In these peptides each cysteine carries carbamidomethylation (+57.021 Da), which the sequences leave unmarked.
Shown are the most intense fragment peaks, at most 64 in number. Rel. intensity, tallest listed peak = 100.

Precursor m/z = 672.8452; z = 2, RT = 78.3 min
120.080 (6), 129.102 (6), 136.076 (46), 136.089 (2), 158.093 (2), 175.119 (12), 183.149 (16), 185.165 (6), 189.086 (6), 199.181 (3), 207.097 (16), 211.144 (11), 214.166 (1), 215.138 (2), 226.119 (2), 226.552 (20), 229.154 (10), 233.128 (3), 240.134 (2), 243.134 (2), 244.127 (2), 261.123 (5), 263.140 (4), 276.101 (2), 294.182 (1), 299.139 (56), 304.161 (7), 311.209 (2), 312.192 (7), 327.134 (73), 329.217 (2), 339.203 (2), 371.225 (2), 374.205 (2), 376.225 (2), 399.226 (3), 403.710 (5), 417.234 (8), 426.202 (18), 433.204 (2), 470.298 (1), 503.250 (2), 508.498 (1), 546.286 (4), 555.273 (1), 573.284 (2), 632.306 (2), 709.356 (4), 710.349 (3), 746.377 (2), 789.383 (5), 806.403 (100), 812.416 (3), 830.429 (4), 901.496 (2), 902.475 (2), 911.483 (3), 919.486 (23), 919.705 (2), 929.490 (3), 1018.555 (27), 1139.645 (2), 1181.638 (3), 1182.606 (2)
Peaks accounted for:
| m/z | ion |
|---|---|
| 136.076 | immonium Y |
| 158.093 | y1-NH3 |
| 175.119 | y1 |
| 183.149 | internal IP-CO |
| 211.144 | internal IP |
| 215.138 | internal IE-CO |
| 233.128 | internal PY-CO |
| 243.134 | internal IE |
| 261.123 | internal PY |
| 263.140 | internal YV |
| 299.139 | a2 |
| 304.161 | y2 |
| 327.134 | b2 |
| 374.205 | internal IPY |
| 376.225 | internal YVI |
| 403.710 | y6++ |
| 426.202 | b3 |
| 433.204 | y3 |
| 503.250 | internal PYIE |
| 546.286 | y4 |
| 709.356 | y5 |
| 789.383 | y6-NH3 |
| 806.403 | y6 |
| 919.486 | y7 |
| 1018.555 | y8 |
Sequence: YYVIPYIEER, 99%
Chemical formula: C65H93N13O18 | Calculated monoisotopic mass: 1343.6762 Da | Precursor error: -0.2 ppm | Share of listed intensity explained: 75% | Bonds covered: 8 of 9 | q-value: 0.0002

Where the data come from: Biological source: Fervidobacterium changbaicum. Recorded for this sample: strain: CBS-1; genome: CP026721. The peptides come from proteins digested with trypsin. The peptides were measured on Orbitrap Exploris 480.